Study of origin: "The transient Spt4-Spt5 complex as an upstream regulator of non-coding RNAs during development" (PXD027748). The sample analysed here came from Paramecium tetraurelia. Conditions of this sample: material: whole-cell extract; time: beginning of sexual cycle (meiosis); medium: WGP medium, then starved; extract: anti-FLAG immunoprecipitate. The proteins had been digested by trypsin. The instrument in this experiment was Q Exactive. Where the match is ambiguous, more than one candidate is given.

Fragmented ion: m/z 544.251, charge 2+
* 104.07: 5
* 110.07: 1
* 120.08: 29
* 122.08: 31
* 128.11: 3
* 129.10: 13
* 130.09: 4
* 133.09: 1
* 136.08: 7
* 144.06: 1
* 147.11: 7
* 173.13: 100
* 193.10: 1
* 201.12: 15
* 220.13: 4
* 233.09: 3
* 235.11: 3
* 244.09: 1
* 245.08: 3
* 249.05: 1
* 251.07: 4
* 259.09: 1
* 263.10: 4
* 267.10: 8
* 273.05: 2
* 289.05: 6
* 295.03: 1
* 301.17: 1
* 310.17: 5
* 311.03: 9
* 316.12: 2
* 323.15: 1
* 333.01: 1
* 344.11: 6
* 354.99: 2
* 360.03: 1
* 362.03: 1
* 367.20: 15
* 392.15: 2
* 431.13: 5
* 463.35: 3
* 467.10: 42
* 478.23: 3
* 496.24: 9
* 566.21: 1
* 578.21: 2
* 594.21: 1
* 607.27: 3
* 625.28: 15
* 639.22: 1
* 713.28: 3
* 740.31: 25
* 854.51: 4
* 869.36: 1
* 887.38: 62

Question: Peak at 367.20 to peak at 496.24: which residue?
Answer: Between the peaks lies a gap of 129.04, matching glutamate (E), for which the residue mass is 129.04.

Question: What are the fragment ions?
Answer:
mz,ion
147.11,y1
367.20,y3
496.24,y4
625.28,y5
740.31,y6
887.38,y7
201.12,b2
129.10,y1-H2O
130.09,y1-NH3
478.23,y4-H2O
607.27,y5-H2O
869.36,y7-H2O
173.13,a2
235.11,int(FD-CO)
245.08,int(DE)
259.09,int(EE)
263.10,int(FD)
316.12,int(EEG)
392.15,int(FDE)
120.08,imm(F)
136.08,imm(Y)

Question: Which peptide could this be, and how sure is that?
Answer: SLFDEEGYK (confidence 99%)